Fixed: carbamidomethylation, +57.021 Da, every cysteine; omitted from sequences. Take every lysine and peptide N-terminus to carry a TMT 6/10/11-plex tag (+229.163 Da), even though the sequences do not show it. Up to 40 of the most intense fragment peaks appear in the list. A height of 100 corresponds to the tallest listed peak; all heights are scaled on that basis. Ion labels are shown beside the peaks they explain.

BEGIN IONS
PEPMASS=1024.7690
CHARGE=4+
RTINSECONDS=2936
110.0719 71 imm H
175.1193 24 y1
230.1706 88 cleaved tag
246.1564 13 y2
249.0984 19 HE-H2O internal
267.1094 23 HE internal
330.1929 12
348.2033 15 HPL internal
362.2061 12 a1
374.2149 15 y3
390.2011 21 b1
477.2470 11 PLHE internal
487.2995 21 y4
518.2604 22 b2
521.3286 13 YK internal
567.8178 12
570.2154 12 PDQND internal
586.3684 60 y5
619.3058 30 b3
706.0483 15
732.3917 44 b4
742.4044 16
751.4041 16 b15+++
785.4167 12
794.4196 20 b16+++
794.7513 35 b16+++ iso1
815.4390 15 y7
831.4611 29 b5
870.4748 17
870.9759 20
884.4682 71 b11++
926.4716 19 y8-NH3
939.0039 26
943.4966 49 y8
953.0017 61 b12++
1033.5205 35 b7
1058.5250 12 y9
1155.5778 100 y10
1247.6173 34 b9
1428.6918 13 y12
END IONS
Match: CQTLVSDVDYKHPLHEWTCLPDQNDVIQAR
Probability: 99%
Calculated mass: 4095.0348 Da
Mass error: +2.9 ppm
Share of listed intensity explained: 89%
Bonds covered: 21 of 29
From protein: Nebulin (Neb, A0A571BF58)
Stretches of unproven order: S6-D7, V8-D9, Y10-K11, P13-H15, W17-T18, C19-L20, N24-D25

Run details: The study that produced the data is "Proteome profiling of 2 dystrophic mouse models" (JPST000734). Taxonomy: Mus musculus. Peptides were generated by digestion with trypsin. Spectra were recorded on Q Exactive using HCD fragmentation.